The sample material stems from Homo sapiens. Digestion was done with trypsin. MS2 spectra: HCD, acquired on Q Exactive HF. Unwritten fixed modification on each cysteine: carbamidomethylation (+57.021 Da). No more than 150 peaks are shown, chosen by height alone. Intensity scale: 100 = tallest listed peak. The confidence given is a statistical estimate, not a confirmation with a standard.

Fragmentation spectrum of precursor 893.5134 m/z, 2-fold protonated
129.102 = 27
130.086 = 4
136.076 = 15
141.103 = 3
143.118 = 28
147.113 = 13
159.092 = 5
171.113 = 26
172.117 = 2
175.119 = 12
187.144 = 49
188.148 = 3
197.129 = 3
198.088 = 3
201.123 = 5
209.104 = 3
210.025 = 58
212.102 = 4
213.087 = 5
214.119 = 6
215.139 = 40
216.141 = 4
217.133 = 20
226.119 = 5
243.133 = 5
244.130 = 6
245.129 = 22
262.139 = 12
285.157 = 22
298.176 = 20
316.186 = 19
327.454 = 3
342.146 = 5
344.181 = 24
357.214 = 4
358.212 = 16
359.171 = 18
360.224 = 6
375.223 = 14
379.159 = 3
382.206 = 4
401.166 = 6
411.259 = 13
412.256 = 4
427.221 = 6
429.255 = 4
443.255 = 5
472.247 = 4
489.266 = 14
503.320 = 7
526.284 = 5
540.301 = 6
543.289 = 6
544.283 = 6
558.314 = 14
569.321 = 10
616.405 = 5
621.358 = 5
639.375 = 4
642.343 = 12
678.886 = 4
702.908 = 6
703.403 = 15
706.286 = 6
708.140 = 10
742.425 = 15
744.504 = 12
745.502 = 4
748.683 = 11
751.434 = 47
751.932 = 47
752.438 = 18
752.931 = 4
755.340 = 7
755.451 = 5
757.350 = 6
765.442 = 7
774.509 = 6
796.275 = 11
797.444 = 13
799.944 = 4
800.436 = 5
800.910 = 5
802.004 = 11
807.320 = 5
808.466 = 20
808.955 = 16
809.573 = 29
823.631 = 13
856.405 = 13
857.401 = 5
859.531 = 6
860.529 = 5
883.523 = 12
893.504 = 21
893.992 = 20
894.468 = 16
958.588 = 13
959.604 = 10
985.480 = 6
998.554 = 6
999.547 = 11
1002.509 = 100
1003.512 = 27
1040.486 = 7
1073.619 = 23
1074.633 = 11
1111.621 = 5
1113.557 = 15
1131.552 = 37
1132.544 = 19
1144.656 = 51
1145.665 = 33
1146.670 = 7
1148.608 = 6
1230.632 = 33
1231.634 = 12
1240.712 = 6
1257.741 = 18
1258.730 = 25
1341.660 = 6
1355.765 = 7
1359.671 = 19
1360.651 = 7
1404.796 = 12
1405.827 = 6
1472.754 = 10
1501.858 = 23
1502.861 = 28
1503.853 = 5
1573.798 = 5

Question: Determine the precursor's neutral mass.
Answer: 1785.012 Da = 2 × (m/z − 1.00728).

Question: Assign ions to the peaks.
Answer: 147.113 (y1), 262.139 (y2), 375.223 (y3), 503.320 (y4), 616.405 (y5), 744.504 (y6), 859.531 (y7), 958.588 (y8), 1073.619 (y9), 1144.656 (y10), 1257.741 (y11), 1404.796 (y12), 702.908 (y12^2), 1501.858 (y13), 751.434 (y13^2), 808.466 (y14^2), 171.113 (b2), 285.157 (b3), 382.206 (b4), 642.343 (b12^2), 129.102 (y1-18), 130.086 (y1-17), 244.130 (y2-18), 357.214 (y3-18), 1240.712 (y11-17), 742.425 (y13-18^2), 799.944 (y14-17^2), 143.118 (a2), 893.504 (precursor^2), 358.212 (int. PFL), 359.171 (int. NPF), 401.166 (int. ADVD), 172.117 (b2 M+1), 745.502 (y6 M+1), 751.932 (y13^2 M+1), 752.438 (y13^2 M+2), 860.529 (y7 M+1), 1145.665 (y10 M+1), 1146.670 (y10 M+2), 1502.861 (y13 M+1), 1503.853 (y13 M+2)

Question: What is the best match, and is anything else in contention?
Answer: {"AVNPFLADVDKLKLDK": 0.99}